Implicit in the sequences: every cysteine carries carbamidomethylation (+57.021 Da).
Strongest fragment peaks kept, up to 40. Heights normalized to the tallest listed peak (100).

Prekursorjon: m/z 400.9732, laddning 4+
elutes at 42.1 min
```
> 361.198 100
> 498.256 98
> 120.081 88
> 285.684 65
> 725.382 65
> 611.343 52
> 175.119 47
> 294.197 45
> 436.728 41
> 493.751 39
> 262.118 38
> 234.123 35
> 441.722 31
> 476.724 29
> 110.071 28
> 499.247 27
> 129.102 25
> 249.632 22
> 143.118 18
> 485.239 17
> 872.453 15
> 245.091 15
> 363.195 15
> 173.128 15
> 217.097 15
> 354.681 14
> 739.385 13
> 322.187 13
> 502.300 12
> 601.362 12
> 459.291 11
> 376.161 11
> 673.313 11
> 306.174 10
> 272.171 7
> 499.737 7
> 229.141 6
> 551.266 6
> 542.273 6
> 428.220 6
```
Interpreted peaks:
- 110.07: Imm-H
- 120.08: Imm-F
- 129.10: b2++
- 175.12: y1
- 234.12: int. NF-CO
- 249.63: y3++
- 262.12: int. NF
- 306.17: y4++
- 354.68: y5-NH3++
- 361.20: y2
- 363.20: y5++
- 376.16: int. NFN
- 428.22: y6-NH3++
- 436.73: y6++
- 485.24: y7-NH3++
- 493.75: y7++
- 498.26: y3
- 502.30: b5
- 611.34: y4
- 725.38: y5
- 872.45: y6
Possible sequences:
- KKSTGLNFNLHWR (firm, 99%)
PTMs: none; Calculated monoisotopic mass: 1599.8634 Da; Precursor error: +0.2 ppm; Matched intensity: 69%; Bond coverage: 9 of 12; Source protein: Histone PARylation factor 1 (HPF1, Q9NWY4); Neutral mass: 1599.864 Da; Stretches of unproven order: S3-G5

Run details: This sample is of Homo sapiens origin. Digest: trypsin. Spectra were acquired by HCD fragmentation.